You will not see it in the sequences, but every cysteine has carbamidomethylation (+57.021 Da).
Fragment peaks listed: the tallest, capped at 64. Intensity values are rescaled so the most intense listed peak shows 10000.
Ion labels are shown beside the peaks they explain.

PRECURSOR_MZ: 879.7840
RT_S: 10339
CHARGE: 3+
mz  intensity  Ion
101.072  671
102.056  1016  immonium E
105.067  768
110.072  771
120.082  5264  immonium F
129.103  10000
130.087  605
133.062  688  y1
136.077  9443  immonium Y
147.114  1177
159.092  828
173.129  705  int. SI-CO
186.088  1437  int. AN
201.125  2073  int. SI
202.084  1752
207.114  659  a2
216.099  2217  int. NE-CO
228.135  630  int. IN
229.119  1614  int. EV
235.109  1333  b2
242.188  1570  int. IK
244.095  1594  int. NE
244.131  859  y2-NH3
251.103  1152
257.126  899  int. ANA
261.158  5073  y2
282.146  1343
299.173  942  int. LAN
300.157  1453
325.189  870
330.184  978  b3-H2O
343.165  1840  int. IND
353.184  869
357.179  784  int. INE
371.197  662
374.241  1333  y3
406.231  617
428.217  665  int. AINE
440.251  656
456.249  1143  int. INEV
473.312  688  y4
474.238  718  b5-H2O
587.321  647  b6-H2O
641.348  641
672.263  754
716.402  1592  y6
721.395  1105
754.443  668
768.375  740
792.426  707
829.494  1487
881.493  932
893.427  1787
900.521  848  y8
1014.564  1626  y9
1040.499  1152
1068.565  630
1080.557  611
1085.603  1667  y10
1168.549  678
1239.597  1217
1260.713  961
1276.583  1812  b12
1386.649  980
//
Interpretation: FSISGINDNNVDYLANAINEVIKN [90%]
Modified residues: none
Molecular formula: C115H181N31O40
Explained intensity: 58%
Bond coverage: 10 of 23
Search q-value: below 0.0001
Protein match: Aspartate transaminase (AAT1, A0A1D8PHC9)
Taxon: Candida albicans
Measured neutral mass: 2636.330 Da

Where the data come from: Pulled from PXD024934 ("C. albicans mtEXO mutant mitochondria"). organism=Candida albicans. Sample conditions: material: isolated mitochondria; extract: FASP trypsin digest. Protease: trypsin. Acquired on LTQ Orbitrap Elite with HCD.